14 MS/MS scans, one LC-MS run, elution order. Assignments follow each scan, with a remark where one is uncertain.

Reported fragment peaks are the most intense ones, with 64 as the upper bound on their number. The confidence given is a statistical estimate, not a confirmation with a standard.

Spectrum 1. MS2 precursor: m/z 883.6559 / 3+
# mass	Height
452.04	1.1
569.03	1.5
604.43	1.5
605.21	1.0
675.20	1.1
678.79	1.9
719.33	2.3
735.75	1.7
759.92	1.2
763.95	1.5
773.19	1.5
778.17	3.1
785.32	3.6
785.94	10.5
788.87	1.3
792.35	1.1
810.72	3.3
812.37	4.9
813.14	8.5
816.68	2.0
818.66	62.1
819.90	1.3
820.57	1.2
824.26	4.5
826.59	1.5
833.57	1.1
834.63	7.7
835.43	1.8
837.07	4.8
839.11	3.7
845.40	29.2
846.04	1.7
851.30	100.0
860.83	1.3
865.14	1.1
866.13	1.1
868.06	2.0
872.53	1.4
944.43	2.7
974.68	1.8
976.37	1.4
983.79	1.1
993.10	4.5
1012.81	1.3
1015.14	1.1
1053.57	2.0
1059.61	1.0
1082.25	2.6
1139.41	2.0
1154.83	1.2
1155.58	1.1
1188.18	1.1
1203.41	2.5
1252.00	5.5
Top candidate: S(+79.97)NESS(+79.97)PNHS(+79.97)LHNEAADDSQLEK (45%) or SNES(+79.97)S(+79.97)PNHS(+79.97)LHNEAADDSQLEK (30%) or S(+79.97)NES(+79.97)SPNHS(+79.97)LHNEAADDSQLEK (15%)
Assignments (best match): {"prec-H3PO4 3+": 851.30, "y14 2+": 818.66, "b20-H2O 3+": 785.94, "y7": 834.63, "b21 2+": 1252.00, "b14-H3PO4 2+": 824.26, "y17 2+": 993.10, "b7-H3PO4": 778.17, "b21-H3PO4 2+": 1203.41, "y6": 719.33, "y7 M+1": 835.43}

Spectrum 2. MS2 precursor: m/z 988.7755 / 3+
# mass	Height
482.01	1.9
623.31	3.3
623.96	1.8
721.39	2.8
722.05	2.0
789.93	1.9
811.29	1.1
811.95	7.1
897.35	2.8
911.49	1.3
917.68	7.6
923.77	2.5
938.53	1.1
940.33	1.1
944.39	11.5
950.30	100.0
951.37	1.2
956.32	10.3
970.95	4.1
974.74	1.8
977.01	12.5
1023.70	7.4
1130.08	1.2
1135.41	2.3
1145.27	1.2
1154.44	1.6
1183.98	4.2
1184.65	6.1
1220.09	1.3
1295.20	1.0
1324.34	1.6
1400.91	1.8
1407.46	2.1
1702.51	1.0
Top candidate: ETES(+79.97)APGS(+79.97)PRAVT(+79.97)PVPTKTEEVSNLK (50%) or ET(+79.97)ESAPGS(+79.97)PRAVT(+79.97)PVPTKTEEVSNLK (30%)
Assignments (best match): {"b17-H2O 2+": 950.30, "prec-H3PO4 3+": 956.32, "y21 2+": 1183.98, "y13 2+": 721.39, "y16 2+": 897.35}

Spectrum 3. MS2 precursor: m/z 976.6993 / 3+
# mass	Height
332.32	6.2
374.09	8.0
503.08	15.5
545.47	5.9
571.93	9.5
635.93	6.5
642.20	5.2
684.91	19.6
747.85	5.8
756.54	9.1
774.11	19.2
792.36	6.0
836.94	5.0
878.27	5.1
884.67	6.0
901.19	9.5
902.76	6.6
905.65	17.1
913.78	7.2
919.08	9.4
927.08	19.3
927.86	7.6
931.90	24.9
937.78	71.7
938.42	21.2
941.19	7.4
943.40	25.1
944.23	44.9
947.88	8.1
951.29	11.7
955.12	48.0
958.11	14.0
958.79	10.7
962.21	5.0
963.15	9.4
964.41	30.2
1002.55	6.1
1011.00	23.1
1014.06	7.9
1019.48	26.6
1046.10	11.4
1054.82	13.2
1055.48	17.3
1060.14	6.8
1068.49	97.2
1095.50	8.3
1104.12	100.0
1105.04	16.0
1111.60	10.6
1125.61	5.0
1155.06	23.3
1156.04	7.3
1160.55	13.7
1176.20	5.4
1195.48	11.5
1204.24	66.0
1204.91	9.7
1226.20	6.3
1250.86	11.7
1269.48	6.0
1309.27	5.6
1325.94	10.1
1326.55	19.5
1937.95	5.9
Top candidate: EM(+15.99)DESLANLS(+79.97)EDEYYS(+79.97)EEERNAK via the M+1 peak (85%) or EM(+15.99)DESLANLS(+79.97)EDEY(+79.97)YSEEERNAK via the M+1 peak (5%)
Species: Mus musculus
Assignments (best match): {"y17 2+": 1104.12, "y16 2+": 1068.49, "y19 2+": 1204.24, "y14 2+": 955.12, "b9": 1019.48, "b15 2+": 943.40, "y19-H3PO4 2+": 1155.06, "y10 2+": 684.91, "y18 3+ or b7-H2O": 774.11, "b4-H2O": 503.08, "y18 2+": 1160.55, "y17-H3PO4 2+": 1054.82, "y18-H3PO4 2+": 1111.60, "y21 2+": 1325.94, "b3-H2O": 374.09, "y10-H3PO4 2+": 635.93, "y3": 332.32, "y21 3+": 884.67, "b7": 792.36, "y15-H3PO4 3+": 642.20, "y15-H3PO4 2+": 962.21}

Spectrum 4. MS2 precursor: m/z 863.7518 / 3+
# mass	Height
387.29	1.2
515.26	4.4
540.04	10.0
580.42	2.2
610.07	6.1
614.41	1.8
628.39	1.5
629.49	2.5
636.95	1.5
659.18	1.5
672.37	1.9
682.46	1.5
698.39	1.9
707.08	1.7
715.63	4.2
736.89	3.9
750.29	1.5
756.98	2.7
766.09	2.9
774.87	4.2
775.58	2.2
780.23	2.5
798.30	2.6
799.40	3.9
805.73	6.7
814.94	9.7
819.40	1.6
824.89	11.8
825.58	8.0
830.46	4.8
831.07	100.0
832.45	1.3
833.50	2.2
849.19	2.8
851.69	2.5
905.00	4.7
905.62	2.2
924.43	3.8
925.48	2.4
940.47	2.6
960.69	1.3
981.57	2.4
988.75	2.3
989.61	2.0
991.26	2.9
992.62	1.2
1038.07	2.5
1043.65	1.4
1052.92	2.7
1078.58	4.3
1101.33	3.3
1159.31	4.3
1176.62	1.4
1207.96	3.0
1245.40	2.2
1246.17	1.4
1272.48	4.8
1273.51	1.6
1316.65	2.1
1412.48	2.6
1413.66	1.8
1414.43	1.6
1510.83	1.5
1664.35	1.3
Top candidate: GSGRSS(+79.97)PAPN(+0.98)PALAS(+79.97)PGPAQLQLVR (40%) or GSGRSS(+79.97)PAPNPALAS(+79.97)PGPAQLQLVR via the M+1 peak (30%) or GS(+79.97)GRSSPAPNPALAS(+79.97)PGPAQLQLVR via the M+1 peak (10%) or GSGRS(+79.97)SPAPNPALAS(+79.97)PGPAQLQLVR via the M+1 peak (10%)
Species: Mus musculus
Assignments (best match): {"prec-H3PO4 3+": 831.07, "y10 2+": 540.04, "y12-H3PO4 2+": 610.07, "y4": 515.26, "b24-H3PO4 2+": 1159.31, "y10": 1078.58, "y13 2+": 715.63, "y15 2+": 799.40, "y8": 924.43, "b24 2+": 1207.96, "b22-H3PO4 2+": 1052.92, "y19-H3PO4 2+": 940.47, "b21 2+": 1038.07, "b8": 780.23, "y8 M+1": 925.48, "y17 2+": 905.62, "y12": 1316.65}

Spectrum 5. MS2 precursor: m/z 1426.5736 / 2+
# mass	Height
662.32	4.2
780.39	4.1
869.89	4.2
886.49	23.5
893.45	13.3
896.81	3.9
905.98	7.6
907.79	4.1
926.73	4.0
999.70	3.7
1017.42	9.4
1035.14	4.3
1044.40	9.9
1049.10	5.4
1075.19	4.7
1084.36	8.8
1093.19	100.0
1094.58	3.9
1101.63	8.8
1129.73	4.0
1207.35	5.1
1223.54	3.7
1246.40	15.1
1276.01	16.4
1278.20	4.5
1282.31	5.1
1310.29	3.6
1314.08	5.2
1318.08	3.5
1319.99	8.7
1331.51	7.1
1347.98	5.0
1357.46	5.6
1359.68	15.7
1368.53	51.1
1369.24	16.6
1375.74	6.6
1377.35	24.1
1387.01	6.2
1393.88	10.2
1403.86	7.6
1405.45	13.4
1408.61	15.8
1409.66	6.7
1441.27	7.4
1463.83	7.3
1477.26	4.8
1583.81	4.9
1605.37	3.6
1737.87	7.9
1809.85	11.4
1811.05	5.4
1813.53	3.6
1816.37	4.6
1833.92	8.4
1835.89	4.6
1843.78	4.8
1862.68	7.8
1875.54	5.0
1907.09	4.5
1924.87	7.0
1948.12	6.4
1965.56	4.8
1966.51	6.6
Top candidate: DGESYDPYDFSEAETQMPQVHT(+79.97)PK via the M+1 peak (98%)
Species: Mus musculus
Assignments: {"y18 2+": 1093.19, "y23 2+": 1368.53, "y7": 886.49, "y21 2+": 1276.01, "y23-H2O 2+": 1359.68, "y10": 1246.40, "b12": 1405.45, "y15": 1809.85, "y17 2+ or y18-H3PO4 2+": 1044.40, "y8": 1017.42, "y19-H3PO4 2+": 1101.63, "y23-H3PO4 2+": 1319.99, "y16": 1924.87, "y11": 1375.74, "b17 M+1": 1966.51, "y15 M+1": 1811.05, "b17": 1965.56, "b14": 1605.37}

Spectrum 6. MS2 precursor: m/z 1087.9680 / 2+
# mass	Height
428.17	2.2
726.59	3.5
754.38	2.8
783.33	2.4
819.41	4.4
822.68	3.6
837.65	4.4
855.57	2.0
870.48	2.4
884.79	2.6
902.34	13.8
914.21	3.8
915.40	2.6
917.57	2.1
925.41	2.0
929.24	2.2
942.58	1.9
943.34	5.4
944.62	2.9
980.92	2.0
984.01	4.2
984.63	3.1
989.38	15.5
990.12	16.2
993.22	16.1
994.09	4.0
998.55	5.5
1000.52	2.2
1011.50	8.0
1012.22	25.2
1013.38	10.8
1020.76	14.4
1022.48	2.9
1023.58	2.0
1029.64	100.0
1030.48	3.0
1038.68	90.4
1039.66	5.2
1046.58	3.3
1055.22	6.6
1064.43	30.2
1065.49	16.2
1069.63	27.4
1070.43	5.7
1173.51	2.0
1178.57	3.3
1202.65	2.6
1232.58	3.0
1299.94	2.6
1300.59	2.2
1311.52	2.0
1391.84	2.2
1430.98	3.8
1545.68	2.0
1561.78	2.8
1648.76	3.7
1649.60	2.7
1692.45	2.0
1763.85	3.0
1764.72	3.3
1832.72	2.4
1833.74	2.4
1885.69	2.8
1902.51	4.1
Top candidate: RSS(+79.97)DSGLC(+57.02)S(+79.97)PPGSPLMLPR via the M+1 peak (50%) or RS(+79.97)SDSGLC(+57.02)S(+79.97)PPGSPLMLPR via the M+1 peak (25%) or RSS(+79.97)DSGLC(+57.02)SPPGS(+79.97)PLMLPR via the M+1 peak (15%) or RS(+79.97)SDSGLC(+57.02)SPPGS(+79.97)PLMLPR via the M+1 peak (5%)
Species: Mus musculus
Assignments (best match): {"prec-H3PO4 2+": 1038.68, "y10": 1064.43, "b9-H3PO4": 1012.22, "y10 M+1": 1065.49, "b9-H3PO4 M+1": 1013.38, "b8": 943.34, "b17": 1902.51, "y15": 1648.76, "y16 M+1": 1764.72, "y10-H2O": 1046.58, "y16": 1763.85, "b17-NH3": 1885.69, "y14": 1561.78, "y15 M+1": 1649.60, "y17-H3PO4 M+1": 1833.74, "y17-H3PO4": 1832.72, "b7": 783.33, "y8": 870.48, "b4-H3PO4": 428.17}

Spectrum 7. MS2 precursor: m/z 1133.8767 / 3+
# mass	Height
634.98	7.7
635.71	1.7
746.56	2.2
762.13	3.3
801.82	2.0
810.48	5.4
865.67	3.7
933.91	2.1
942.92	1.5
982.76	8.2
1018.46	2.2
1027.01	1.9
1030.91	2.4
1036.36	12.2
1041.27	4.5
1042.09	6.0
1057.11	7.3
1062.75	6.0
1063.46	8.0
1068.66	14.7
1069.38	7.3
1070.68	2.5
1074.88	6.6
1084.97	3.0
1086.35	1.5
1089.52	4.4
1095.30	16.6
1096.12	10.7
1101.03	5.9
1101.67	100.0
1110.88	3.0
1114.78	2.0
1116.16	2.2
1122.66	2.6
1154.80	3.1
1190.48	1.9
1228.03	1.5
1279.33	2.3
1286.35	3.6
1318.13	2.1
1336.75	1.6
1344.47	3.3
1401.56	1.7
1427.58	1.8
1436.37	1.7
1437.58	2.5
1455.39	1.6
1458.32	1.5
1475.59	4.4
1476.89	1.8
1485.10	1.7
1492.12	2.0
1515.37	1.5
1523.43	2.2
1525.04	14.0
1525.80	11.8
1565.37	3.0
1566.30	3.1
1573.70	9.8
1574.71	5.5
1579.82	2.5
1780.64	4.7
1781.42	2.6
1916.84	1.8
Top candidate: RPPS(+79.97)PDVIVLSDS(+79.97)EQPSS(+79.97)PRVNGLTTVALK (25%) or RPPS(+79.97)PDVIVLS(+79.97)DSEQPSS(+79.97)PRVNGLTTVALK (20%)
Assignments (best match): {"prec-H3PO4 3+": 1101.67, "y28-H3PO4 2+ or y27 2+": 1525.04, "y28 2+": 1573.70, "b17 2+": 982.76, "y12 2+": 634.98, "y15 2+": 810.48, "b15": 1780.64, "y23 2+": 1286.35, "y25-H3PO4 2+": 1344.47, "y19-H3PO4 2+": 1030.91, "b23-H3PO4 2+": 1279.33, "b17-H3PO4 2+": 933.91}

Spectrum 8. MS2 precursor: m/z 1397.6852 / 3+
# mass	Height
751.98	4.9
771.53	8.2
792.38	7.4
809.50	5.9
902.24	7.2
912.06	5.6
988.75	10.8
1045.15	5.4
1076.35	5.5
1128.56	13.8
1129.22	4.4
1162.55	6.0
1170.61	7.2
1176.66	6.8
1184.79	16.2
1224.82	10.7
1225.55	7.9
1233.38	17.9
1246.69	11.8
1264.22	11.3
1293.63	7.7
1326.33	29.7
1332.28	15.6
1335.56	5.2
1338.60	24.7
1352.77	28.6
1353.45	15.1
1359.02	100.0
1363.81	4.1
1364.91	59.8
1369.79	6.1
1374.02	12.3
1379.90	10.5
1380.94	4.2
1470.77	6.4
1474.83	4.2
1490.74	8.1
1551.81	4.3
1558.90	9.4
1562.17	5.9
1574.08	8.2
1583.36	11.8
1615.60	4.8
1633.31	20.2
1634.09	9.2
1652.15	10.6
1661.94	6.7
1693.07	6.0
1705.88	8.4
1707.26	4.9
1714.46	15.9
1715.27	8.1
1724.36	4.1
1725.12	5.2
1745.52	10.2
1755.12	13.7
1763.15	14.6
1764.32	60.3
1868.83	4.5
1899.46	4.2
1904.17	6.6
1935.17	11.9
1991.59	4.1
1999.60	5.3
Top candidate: TVSS(+79.97)PIPYTPSPSSSRPIS(+79.97)PGLSYASHTVGFTPPTSLTR via the M+1 peak (35%) or T(+79.97)VSSPIPYTPSPSSSRPIS(+79.97)PGLSYASHTVGFTPPTSLTR via the M+1 peak (15%) or TVS(+79.97)SPIPYTPSPSSSRPISPGLSYASHTVGFT(+79.97)PPTSLTR via the M+1 peak (15%) or TVS(+79.97)SPIPYTPSPSSSRPIS(+79.97)PGLSYASHTVGFTPPTSLTR via the M+1 peak (10%)
Assignments (best match): {"prec-H3PO4 3+": 1364.91, "y31 2+": 1633.31, "y33-H3PO4 2+": 1714.46, "y33 2+": 1763.15, "y21 2+ or b21 2+": 1128.56, "y18 or b18": 1935.17, "y23-H2O 2+": 1224.82, "y32-H2O 2+": 1705.88, "y7": 771.53, "y28 2+": 1490.74, "b15-H3PO4": 1470.77, "y20 2+": 1045.15, "b38-H2O 2+": 1999.60, "y38 3+": 1363.81}

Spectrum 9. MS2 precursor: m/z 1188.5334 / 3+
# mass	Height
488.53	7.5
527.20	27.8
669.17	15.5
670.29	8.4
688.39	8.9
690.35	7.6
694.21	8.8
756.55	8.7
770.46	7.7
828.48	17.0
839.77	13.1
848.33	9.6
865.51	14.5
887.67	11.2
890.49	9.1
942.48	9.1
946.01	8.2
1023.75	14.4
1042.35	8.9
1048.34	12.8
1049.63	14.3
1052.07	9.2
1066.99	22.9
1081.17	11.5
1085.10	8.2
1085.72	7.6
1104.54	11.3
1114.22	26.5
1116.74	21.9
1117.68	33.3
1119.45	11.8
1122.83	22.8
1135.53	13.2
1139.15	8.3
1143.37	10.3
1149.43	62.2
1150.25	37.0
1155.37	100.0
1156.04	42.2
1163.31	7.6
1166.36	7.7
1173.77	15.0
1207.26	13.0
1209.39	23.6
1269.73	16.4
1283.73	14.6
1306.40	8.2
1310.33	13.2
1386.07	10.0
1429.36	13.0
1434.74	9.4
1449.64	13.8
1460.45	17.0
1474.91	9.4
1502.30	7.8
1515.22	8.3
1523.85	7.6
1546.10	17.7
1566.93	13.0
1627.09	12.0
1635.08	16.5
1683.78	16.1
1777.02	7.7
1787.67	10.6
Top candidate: LMKDEAC(+57.02)SLSGANS(+79.97)ELDNQS(+79.97)LPDVDVSPGLLK via the M+1 peak (55%) or LMKDEAC(+57.02)SLSGANS(+79.97)ELDNQSLPDVDVS(+79.97)PGLLK via the M+1 peak (10%) or LMKDEAC(+57.02)SLS(+79.97)GANSELDNQS(+79.97)LPDVDVSPGLLK via the M+1 peak (10%) or LMKDEAC(+57.02)SLSGANSELDNQS(+79.97)LPDVDVS(+79.97)PGLLK via the M+1 peak (5%)
Species: Mus musculus
Assignments (best match): {"prec-H3PO4 3+": 1155.37, "y5": 527.20, "y8": 828.48, "b23-H3PO4 2+": 1269.73, "b19-H3PO4 2+": 1023.75, "b10": 1135.53, "y26-H2O 2+": 1429.36, "b9": 1048.34, "b7": 848.33, "b26 2+": 1474.91, "b17-H2O 2+": 942.48, "b6": 688.39, "y10": 1042.35, "y16": 1777.02, "b21-H3PO4 2+": 1163.31, "b4": 488.53}

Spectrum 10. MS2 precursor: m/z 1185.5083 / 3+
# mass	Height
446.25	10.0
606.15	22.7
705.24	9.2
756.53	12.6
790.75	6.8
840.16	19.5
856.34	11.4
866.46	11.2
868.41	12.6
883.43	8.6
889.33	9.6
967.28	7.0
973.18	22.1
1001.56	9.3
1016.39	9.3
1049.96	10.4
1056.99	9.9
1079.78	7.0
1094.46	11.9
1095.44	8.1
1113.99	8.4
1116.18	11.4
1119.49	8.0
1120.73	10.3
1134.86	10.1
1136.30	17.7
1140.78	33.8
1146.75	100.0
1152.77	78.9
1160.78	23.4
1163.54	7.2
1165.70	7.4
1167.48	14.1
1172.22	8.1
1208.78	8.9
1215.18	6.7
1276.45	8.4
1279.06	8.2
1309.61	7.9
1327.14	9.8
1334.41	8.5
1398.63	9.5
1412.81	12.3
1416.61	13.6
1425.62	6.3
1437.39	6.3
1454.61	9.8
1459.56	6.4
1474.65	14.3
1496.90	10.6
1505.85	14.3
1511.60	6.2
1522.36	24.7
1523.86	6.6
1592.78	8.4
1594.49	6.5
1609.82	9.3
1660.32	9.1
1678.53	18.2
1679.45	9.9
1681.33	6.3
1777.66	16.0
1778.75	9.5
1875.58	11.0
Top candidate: ITEWSLHNLGEELSS(+79.97)VS(+79.97)PSENSEYVC(+57.02)SPSR via the M+1 peak (50%) or ITEWSLHNLGEELS(+79.97)SVS(+79.97)PSENSEYVC(+57.02)SPSR via the M+1 peak (30%)
Species: Mus musculus
Assignments (best match): {"prec-H3PO4 3+": 1152.77, "y5": 606.15, "y16 2+ or b17-H3PO4 2+": 973.18, "y14": 1678.53, "y15": 1777.66, "b25 2+": 1474.65, "b26-H3PO4 2+": 1505.85, "y7": 868.41, "y13 2+": 756.53, "y24 2+": 1412.81, "b9": 1094.46, "y4": 446.25, "y14 M+1": 1679.45, "y15 M+1": 1778.75, "b14": 1609.82, "y17 2+": 1016.39, "y6": 705.24, "b23-H2O 2+": 1334.41, "b19 2+ or y28 3+": 1113.99, "b22 2+": 1279.06, "b9 M+1": 1095.44, "y17-H3PO4 2+": 967.28, "y14-H3PO4 2+": 790.75, "b29-H2O 2+": 1681.33, "b25-H3PO4 2+": 1425.62, "y13": 1511.60}

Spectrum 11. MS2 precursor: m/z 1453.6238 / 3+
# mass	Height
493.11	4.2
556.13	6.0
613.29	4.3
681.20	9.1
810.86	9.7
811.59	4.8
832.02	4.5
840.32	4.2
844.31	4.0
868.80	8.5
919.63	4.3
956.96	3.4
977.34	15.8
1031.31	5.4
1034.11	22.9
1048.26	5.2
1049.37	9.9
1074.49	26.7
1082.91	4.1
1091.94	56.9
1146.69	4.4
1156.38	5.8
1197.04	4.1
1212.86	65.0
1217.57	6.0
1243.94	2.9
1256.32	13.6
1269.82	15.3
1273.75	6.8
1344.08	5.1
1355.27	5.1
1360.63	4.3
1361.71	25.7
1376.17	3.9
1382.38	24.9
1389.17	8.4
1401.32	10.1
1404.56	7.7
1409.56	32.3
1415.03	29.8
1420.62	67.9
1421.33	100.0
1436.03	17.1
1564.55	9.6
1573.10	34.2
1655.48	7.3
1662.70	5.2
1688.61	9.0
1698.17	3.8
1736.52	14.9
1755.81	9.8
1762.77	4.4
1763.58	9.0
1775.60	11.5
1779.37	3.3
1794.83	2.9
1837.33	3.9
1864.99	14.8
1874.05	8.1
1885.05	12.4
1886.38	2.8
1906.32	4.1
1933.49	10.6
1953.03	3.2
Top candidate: YIESPLESES(+79.97)PNDS(+79.97)LILEDDSEDFISDNREEN(+0.98)QNVR (30%) or YIESPLESES(+79.97)PNDS(+79.97)LILEDDSEDFISDNREENQN(+0.98)VR (25%) or YIESPLESES(+79.97)PNDS(+79.97)LILEDDSEDFISDN(+0.98)REENQNVR (25%) or YIESPLESES(+79.97)PNDS(+79.97)LILEDDSEDFISDNREENQ(+0.98)NVR (5%)
Species: Mus musculus
Assignments (best match): {"prec-H3PO4 3+": 1421.33, "y20 2+": 1212.86, "y18 2+": 1091.94, "y26 2+": 1573.10, "y23 2+": 1409.56, "y11 or y34 3+": 1361.71, "y16 2+": 977.34, "y21 2+": 1269.82, "y14": 1736.52, "b31 2+": 1864.99, "y32-H3PO4 2+ or y31 2+": 1885.05, "y11 2+": 681.20, "y14 2+": 868.80, "y19 2+": 1156.38, "y13 2+": 811.59, "b19 2+": 1146.69, "b8": 919.63, "y5-H2O": 613.29, "b4": 493.11, "y18-H2O 2+": 1082.91, "y16": 1953.03}

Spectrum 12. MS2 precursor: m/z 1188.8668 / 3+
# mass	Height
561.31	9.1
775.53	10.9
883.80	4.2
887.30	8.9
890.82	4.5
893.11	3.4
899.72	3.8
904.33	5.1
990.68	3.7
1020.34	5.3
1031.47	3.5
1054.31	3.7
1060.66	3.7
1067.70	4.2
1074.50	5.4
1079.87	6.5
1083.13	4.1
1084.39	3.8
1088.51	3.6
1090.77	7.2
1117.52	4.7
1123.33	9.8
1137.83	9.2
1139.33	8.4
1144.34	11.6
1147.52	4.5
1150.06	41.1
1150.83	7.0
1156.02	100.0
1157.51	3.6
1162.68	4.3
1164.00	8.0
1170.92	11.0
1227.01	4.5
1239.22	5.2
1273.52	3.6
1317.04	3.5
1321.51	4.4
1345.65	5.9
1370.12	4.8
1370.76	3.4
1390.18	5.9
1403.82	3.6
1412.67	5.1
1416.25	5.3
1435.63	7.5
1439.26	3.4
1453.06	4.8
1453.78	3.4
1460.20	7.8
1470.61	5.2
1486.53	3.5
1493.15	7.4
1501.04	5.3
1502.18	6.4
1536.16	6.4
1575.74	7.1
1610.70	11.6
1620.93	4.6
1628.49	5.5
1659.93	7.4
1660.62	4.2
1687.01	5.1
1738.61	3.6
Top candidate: GSINGYHVNGAINDAES(+79.97)VDS(+79.97)LSEGLETLSIDAR via the M+1 peak (25%) or GS(+79.97)INGYHVNGAINDAESVDS(+79.97)LSEGLETLSIDAR via the M+1 peak (15%) or GS(+79.97)INGYHVNGAINDAES(+79.97)VDSLSEGLETLSIDAR via the M+1 peak (10%) or GSINGYHVNGAINDAES(+79.97)VDSLS(+79.97)EGLETLSIDAR via the M+1 peak (10%)
Assignments (best match): {"prec-H3PO4 3+": 1156.02, "b31-H3PO4 2+": 1610.70, "y7": 775.53, "b21 2+": 1137.83, "y5": 561.31, "y8-NH3": 887.30, "b31 2+": 1659.93, "b28 2+": 1502.18, "y10": 1074.50, "y8": 904.33, "b14": 1412.67, "b28-H3PO4 2+": 1453.06, "b21-H3PO4 2+": 1088.51, "y13": 1403.82, "y16 2+": 893.11}

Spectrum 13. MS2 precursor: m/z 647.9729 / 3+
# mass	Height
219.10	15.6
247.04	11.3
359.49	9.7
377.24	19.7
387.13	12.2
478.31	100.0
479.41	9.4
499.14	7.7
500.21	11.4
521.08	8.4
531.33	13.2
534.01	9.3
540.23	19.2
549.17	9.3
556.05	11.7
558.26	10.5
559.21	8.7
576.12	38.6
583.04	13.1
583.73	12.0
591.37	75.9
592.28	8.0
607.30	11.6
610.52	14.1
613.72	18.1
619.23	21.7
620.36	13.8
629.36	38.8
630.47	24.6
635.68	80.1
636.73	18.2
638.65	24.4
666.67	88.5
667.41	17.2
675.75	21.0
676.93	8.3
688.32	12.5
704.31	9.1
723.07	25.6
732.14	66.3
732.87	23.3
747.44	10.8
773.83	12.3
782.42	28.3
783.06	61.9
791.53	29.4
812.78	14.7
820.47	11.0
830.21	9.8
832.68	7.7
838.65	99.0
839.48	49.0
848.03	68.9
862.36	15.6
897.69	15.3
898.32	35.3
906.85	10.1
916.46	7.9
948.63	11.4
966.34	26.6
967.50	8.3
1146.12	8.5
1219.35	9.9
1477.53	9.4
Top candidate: DMATETDDSLASILTETK via the M+1 peak (99%)
Species: Mus musculus
Assignments: {"y4": 478.31, "b16-H2O 2+": 838.65, "b13-H2O 2+": 666.67, "y5": 591.37, "y16 2+": 848.03, "b14 2+": 732.14, "b15 2+": 783.06, "b11 2+": 576.12, "b17 2+": 898.32, "y7": 791.53, "b9": 966.34, "b12 2+": 619.23, "b13 2+": 675.75, "y3": 377.24, "b10 2+": 540.23, "a2": 219.10, "y15 2+": 812.78, "b15-H2O 2+": 773.83, "b2": 247.04, "y4 M+1": 479.41, "y6": 704.31, "b9 M+1": 967.50, "y5 M+1": 592.28}

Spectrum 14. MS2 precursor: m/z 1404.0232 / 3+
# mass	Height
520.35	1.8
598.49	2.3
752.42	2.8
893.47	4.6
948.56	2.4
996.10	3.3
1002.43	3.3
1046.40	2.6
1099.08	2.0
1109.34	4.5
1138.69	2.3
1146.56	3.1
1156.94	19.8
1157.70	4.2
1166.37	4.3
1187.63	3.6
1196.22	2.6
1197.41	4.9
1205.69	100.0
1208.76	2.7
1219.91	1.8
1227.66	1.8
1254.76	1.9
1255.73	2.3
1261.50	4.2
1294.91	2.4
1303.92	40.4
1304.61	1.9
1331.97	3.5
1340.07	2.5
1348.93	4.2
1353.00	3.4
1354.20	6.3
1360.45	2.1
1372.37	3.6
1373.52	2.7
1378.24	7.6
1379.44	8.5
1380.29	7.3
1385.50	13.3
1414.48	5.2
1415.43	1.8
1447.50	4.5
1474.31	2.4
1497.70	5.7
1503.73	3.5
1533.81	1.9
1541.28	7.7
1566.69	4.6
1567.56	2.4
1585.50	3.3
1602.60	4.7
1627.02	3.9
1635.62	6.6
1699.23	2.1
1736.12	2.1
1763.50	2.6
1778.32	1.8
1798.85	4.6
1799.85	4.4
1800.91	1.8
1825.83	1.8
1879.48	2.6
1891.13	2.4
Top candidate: EALNIIGDISTSTVSTPVPPPVDDTWLQN(+0.98)TSGHS(+79.97)PTPQR via the M+1 peak (45%) or EALNIIGDISTSTVSTPVPPPVDDTWLQ(+0.98)NTSGHS(+79.97)PTPQR via the M+1 peak (15%) or EALNIIGDISTSTVSTPVPPPVDDTWLQNTSGHS(+79.97)PTPQR via the M+2 peak (15%)
Assignments (best match): {"y21 2+": 1205.69, "y23 2+": 1303.92, "y21-H3PO4 2+": 1156.94, "y30 2+": 1635.62, "b14": 1414.48, "b16": 1602.60, "b18": 1798.85, "y26 2+": 1447.50, "b18 M+1": 1799.85, "y25-H3PO4 2+": 1348.93, "y12-H2O": 1372.37, "y12-H2O M+1": 1373.52, "y9": 1046.40, "y35 2+": 1891.13, "b28 2+": 1474.31, "b14 M+1": 1415.43}

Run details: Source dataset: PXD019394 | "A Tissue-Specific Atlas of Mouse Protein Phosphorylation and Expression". Organism: Mus musculus. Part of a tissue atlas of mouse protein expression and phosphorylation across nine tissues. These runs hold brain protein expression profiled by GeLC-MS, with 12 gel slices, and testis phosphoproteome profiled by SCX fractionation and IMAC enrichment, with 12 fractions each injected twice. Experimental condition: run type: fraction series; material: testis; extract: phosphopeptides, SCX-IMAC enrichment; fraction: 5. Digestion: trypsin. Which instrument and fragmentation? LTQ Orbitrap and CID. The fragment scans are low resolution (about ±0.5 m/z).